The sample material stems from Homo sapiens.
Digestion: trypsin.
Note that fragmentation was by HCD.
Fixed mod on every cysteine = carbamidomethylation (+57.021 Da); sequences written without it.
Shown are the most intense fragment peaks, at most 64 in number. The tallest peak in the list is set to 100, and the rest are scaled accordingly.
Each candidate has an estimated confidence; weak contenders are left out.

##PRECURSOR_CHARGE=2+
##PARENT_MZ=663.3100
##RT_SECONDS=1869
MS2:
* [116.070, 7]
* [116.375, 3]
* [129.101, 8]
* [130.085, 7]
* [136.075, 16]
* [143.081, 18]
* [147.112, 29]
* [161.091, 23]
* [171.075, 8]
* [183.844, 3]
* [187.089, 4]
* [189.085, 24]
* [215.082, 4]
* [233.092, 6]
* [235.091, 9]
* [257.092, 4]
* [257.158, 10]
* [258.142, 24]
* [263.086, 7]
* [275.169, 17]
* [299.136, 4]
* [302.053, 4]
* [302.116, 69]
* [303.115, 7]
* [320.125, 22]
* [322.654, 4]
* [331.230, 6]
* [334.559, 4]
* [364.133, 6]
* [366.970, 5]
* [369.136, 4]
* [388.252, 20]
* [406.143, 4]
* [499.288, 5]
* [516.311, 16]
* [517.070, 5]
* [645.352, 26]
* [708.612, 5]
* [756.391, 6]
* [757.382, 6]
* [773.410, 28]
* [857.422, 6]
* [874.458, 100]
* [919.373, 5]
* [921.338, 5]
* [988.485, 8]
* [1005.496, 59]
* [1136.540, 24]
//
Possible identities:
* STMMTQEQIQK as its M+1 isotope - 0.90
Modifications: none
Chemical formula: C53H93N15O20S2
Calculated mass: 1323.6163 Da
Intensity explained: 80%
Cleavages seen: 9 of 10
Protein: Unconventional myosin-VI (MYO6, Q9UM54)
Observed mass: 1324.605 Da (M+1 peak)
Stretches of unproven order: S1-T2
Peak annotations: y1 = 147.11, y2 = 275.17, y3 = 388.25, y4 = 516.31, y5 = 645.35, y6 = 773.41, y7 = 874.46, y8 = 1005.50, y9 = 1136.54, b2 = 189.09, b3 = 320.13, y1-H2O = 129.10, y1-NH3 = 130.09, y2-H2O = 257.16, y2-NH3 = 258.14, y4-NH3 = 499.29, b2-H2O = 171.08, b3-H2O = 302.12, a2 = 161.09, int TM-H2O = 215.08, int TM = 233.09, int MM-CO = 235.09, int MM = 263.09, int TMM = 364.13